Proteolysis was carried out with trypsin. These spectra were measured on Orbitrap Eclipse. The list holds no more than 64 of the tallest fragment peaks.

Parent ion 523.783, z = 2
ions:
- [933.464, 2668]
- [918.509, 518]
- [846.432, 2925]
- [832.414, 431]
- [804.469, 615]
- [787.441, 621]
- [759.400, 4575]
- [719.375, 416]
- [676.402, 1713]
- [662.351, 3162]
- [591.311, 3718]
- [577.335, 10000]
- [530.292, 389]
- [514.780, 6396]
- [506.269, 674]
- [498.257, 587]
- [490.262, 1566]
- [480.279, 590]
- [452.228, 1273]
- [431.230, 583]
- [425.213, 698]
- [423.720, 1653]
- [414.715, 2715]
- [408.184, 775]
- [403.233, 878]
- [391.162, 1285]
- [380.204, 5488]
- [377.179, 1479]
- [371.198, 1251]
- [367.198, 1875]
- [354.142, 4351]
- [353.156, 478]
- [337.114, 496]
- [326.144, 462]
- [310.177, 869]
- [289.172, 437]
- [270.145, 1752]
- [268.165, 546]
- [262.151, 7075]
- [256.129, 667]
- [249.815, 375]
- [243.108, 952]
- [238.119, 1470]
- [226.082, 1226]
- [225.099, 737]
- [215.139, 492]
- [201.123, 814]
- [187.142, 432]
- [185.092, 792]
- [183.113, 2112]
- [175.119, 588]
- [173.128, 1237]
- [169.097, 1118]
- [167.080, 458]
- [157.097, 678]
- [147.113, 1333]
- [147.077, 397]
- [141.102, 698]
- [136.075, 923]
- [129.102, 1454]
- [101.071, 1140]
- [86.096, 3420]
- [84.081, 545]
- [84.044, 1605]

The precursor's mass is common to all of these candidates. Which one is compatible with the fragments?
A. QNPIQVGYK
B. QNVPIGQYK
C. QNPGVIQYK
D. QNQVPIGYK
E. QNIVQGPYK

D = QNQVPIGYK.

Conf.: firm, 99%
Fragment ions: 147.11 [y1]; 310.18 [y2]; 367.20 [y3]; 480.28 [y4]; 577.34 [y5]; 289.17 [y5^2]; 676.40 [y6]; 804.47 [y7]; 918.51 [y8]; 243.11 [b2]; 129.10 [y1-H2O]; 787.44 [y7-NH3]; 225.10 [b2-H2O]; 226.08 [b2-NH3]; 353.16 [b3-H2O]; 354.14 [b3-NH3]; 452.23 [b4-H2O]; 719.38 [b7-H2O]; 101.07 [a1]; 514.78 [parent-H2O^2]; 268.17 [internal PIG]; 431.23 [internal PIGY]; 84.04 [imm Q-NH3]; 84.08 [imm K-NH3]; 86.10 [imm L/I]; 136.08 [imm Y]